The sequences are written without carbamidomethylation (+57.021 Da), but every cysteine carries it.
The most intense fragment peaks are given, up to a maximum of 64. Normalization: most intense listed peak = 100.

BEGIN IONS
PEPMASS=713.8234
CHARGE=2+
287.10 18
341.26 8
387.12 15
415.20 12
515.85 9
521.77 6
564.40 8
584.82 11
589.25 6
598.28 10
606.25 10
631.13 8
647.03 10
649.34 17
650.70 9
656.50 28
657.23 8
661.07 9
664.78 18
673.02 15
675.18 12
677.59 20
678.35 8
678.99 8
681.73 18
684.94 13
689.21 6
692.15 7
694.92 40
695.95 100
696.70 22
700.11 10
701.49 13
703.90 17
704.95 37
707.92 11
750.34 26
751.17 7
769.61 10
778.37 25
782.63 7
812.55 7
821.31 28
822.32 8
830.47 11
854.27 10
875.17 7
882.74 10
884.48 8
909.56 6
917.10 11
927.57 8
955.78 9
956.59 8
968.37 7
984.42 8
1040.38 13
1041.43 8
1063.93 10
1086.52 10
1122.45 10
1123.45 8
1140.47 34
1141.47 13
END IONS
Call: NAWAYATNFTPGN [very likely]
Mods: none | Chemical formula: C65H87N17O20 | Monoisotopic mass: 1425.6313 Da | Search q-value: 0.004 | Order taken from the database: N1-A4, N8-T10, P11-N13
Ions assigned:
y3: 287.10
a4: 415.20
b5-NH3: 589.25
b5: 606.25
y6: 649.34
prec-H2O 2+: 704.95
y7: 750.34
y7 M+1: 751.17
b7: 778.37
y8: 821.31
y8 M+1: 822.32
y9: 984.42
b10-H2O: 1122.45
b10: 1140.47
b10 M+1: 1141.47

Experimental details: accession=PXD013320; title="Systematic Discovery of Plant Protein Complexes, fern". In terms of species, the sample is from Ceratopteris richardii. Sample conditions: run type: fraction series; material: frond extract; extract: native extract, size exclusion chromatography. Peptides were generated by digestion with trypsin. Source instrument: Orbitrap Fusion. Low-resolution MS/MS; allow 0.5 m/z on fragment masses.